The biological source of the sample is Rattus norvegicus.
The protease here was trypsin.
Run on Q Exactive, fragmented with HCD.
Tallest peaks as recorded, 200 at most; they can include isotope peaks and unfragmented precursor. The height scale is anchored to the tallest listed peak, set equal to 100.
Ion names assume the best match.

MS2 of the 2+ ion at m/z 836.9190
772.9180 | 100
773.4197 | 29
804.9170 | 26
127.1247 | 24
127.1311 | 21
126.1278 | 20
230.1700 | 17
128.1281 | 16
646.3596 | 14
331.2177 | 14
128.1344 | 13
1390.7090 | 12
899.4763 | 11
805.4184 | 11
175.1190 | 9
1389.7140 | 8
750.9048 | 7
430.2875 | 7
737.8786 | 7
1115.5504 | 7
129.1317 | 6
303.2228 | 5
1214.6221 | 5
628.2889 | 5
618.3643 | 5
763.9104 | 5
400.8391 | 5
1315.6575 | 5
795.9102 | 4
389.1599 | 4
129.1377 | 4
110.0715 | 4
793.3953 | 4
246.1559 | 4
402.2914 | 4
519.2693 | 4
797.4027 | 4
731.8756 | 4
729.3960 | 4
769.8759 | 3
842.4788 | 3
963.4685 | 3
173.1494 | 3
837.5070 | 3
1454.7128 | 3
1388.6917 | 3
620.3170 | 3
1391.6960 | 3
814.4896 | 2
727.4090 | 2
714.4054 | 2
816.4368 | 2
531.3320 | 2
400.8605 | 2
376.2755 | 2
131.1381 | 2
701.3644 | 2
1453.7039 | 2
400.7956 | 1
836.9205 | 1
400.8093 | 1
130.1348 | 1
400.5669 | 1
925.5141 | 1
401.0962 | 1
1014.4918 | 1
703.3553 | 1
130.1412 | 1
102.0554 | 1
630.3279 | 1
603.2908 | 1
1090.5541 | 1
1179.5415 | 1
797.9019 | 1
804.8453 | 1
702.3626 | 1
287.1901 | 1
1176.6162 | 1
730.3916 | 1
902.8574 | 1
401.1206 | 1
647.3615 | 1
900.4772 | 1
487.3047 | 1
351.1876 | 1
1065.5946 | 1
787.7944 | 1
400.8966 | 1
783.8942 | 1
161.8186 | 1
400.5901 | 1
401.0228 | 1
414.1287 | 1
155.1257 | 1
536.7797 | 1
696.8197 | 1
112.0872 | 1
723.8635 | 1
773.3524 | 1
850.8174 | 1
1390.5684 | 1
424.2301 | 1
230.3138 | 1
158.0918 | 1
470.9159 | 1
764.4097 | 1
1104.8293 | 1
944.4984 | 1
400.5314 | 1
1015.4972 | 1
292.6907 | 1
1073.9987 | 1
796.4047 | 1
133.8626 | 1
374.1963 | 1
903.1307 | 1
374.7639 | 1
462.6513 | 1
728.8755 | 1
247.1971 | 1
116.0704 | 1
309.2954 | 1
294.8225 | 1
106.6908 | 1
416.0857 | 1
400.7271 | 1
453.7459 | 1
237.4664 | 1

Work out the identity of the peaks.
175.12 (y1 +R), 246.16 (y2 +A), 519.27 (y4 +IC(cam)), 620.32 (y5 +T), 331.22 (b1 +(tmt)-T), 430.29 (b2 +V), 531.33 (b3 +T), 646.36 (b4 +D), 793.40 (b5 +M(ox)), 158.09 (y1-17), 389.16 (y3-17), 603.29 (y5-17), 703.36 (y6-64), 816.44 (y7-64), 963.47 (y8-64), 1179.54 (y10-64), 729.40 (b5-64), 842.48 (b6-64), 303.22 (a1), 402.29 (a2), 618.36 (a4), 804.92 (precursor-64(2+)), 836.92 (precursor(2+)), 112.09 (imm(R-17)), 230.17 (intact tag), 126.13 (tag reporter), 127.12 (tag reporter), 127.13 (tag reporter), 128.13 (tag reporter), 128.13 (tag reporter), 129.13 (tag reporter), 129.14 (tag reporter), 130.13 (tag reporter), 130.14 (tag reporter), 131.14 (tag reporter), 647.36 (b4+i), 805.42 (precursor-64(2+)+i)

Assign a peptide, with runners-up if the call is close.
(tmt)-TVTDM(ox)LM(ox)TIC(cam)AR
Posterior probability: 99%

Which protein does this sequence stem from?
Talin 1 (Tln1, G3V852), residues 107 to 118.

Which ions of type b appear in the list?
b1, b2, b3, b4 and b5.

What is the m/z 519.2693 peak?
It is y4 at m/z 519.2693: the last 4 residues (ICAR), charge 1+.

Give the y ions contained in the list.
y1, y2, y4 and y5.